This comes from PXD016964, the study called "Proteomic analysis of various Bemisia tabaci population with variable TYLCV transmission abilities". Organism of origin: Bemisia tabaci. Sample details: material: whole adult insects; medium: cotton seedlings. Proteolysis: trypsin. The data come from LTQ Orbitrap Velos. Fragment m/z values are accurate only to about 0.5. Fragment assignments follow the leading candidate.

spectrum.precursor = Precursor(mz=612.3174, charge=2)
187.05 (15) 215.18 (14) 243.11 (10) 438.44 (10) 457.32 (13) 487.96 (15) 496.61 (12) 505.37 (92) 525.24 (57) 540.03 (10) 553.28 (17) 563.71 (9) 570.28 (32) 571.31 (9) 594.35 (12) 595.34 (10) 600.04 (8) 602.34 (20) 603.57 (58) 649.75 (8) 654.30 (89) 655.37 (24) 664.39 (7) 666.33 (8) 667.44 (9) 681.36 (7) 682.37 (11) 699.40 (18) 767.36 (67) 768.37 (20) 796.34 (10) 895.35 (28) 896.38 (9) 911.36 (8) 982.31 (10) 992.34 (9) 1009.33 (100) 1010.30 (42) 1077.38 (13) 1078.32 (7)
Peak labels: 1009.33 y8; 505.37 y8²⁺; 654.30 y5; 767.36 y6; 603.57 p-H2O²⁺; 525.24 y4; 1010.30 y8 M+1; 570.28 b5; 895.35 y7; 655.37 y5 M+1; 699.40 b6; 553.28 b5-NH3; 187.05 a2; 215.18 b2; 457.32 b4; 1077.38 b9; 682.37 b6-NH3; 438.44 y3; 992.34 y8-NH3; 571.31 b5 M+1; 896.38 y7 M+1; 681.36 b6-H2O; 1078.32 b9 M+1
Best hit: TLNQIESYQK 0.99
Precursor mass error: +0.7 ppm
Share of listed intensity explained: 80%
Bonds covered: 7 of 9
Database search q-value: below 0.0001
Taxon: Bemisia tabaci
Observed mass: 1222.620 Da